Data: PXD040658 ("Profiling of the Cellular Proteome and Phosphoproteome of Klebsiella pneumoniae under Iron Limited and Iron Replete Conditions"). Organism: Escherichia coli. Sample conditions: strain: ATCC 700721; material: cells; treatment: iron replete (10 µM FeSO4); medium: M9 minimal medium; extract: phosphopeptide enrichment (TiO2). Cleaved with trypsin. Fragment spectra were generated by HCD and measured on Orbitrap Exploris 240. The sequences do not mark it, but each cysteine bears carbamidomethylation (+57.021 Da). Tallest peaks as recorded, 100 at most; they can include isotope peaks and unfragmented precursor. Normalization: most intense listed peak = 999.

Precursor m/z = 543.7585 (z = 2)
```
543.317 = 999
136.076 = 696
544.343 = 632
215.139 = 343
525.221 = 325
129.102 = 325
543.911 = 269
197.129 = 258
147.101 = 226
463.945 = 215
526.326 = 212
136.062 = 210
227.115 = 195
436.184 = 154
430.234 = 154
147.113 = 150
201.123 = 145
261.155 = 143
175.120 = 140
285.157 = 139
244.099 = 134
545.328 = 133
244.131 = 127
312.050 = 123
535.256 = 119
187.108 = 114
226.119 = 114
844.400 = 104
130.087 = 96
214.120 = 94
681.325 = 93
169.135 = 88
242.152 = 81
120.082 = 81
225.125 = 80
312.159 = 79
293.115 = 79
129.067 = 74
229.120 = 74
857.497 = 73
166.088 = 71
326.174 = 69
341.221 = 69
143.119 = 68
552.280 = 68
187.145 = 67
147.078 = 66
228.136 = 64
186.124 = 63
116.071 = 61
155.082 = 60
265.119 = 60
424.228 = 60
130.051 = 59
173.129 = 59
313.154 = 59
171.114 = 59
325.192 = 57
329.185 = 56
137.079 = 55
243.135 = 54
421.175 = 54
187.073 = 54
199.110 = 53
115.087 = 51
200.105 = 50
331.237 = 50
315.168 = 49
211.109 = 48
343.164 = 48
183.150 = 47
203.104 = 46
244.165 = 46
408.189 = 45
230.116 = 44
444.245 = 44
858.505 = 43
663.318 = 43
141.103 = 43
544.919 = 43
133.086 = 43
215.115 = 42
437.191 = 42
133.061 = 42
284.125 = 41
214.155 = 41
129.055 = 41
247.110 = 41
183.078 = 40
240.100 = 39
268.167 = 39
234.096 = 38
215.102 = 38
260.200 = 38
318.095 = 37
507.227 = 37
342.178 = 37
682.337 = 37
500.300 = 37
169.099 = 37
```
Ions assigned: 147.113 [y1] | 261.155 [y2] | 424.228 [y3] | 552.280 [y4] | 681.325 [y5] | 844.400 [y6] | 243.135 [b2] | 129.102 [y1-H2O] | 130.087 [y1-NH3] | 244.131 [y2-NH3] | 663.318 [y5-H2O] | 225.125 [b2-H2O] | 215.139 [a2] | 535.256 [precursor-NH3²⁺] | 421.175 [int. YEQ] | 136.076 [Y immonium] | 137.079 [Y immonium 13C]
ID: ELYEQYNK (confidence 0.99)
Formula: C49H71N11O17 | Monoisotopic mass: 1085.5029 Da | Backbone bonds with an ion: 6 of 7 | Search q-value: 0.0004 | Protein's organism: Escherichia coli | Order taken from the database: E1-L2